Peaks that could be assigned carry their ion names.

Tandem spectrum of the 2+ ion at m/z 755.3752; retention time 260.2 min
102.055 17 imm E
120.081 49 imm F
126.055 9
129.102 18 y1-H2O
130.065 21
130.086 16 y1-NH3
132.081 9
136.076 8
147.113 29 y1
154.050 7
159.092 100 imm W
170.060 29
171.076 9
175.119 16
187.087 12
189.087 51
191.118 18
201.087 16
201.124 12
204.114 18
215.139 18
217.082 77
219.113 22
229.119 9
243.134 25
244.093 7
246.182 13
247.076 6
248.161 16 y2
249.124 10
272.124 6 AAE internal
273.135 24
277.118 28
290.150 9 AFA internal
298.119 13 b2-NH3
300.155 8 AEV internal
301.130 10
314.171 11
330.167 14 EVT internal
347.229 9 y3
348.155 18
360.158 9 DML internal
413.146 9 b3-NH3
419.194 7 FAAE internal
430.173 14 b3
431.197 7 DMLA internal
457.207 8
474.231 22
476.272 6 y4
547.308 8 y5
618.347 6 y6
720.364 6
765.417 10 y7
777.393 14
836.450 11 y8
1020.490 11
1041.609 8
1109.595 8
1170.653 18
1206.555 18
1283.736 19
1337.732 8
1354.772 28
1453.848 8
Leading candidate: WQDMLAFAAEVTK
Match confidence: secure, 99%
PTMs: none
Molecular formula: C69H104N16O20S
Theoretical neutral mass: 1508.7334 Da
Precursor error: +1.7 ppm
Share of listed intensity explained: 36%
Backbone bonds with an ion: 9 of 12
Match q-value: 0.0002
Measured neutral mass: 1508.736 Da

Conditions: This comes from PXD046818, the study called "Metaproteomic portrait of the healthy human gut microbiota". Re-analysis of ten public label-free fecal metaproteomics datasets from healthy adults across several countries, aiming to define core and variable gut microbial functions and taxon contributions to metabolic pathways. Results are rank-based or averaged across datasets because preparation and analytical methods differ. Recorded for this sample: organism: human gut metagenome; material: feces; clinical group: healthy. Proteins were proteolysed with trypsin. The mass spectrometer used was orbitrap, with HCD as the fragmentation method.